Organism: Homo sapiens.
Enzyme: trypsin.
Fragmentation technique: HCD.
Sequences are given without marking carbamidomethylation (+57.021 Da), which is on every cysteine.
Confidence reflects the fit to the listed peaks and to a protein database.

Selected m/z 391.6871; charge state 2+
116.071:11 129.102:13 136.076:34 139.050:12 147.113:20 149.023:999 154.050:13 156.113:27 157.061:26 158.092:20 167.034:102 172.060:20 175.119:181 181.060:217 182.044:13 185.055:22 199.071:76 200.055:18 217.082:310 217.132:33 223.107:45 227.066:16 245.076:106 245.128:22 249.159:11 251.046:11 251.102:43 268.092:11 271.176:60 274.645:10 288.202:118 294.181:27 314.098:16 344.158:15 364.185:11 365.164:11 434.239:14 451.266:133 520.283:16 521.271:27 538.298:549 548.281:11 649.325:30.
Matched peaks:
175.119: y1 +R
288.202: y2 +L
451.266: y3 +Y
538.298: y4 +S
245.076: b2 +DE
158.092: y1-NH3
271.176: y2-NH3
434.239: y3-NH3
520.283: y4-H2O
521.271: y4-NH3
649.325: y5-H2O
227.066: b2-H2O
314.098: b3-H2O
217.082: a2
223.107: internal SY-CO
251.102: internal SY
364.185: internal SYL
136.076: immonium Y
Leading candidate: DESYLR (98%)
Mods: none
Formula: C33H51N9O13
Calculated monoisotopic mass: 781.3606 Da
Mass error: -1.3 ppm
Explained intensity: 50%
Backbone bonds with an ion: 4 of 5
Source protein: H/ACA ribonucleoprotein complex subunit DKC1 (DKC1, O60832)
Location: 278-283
Taxon: Homo sapiens
Precursor neutral mass: 781.360 Da
Residues the ladder does not order: D1-E2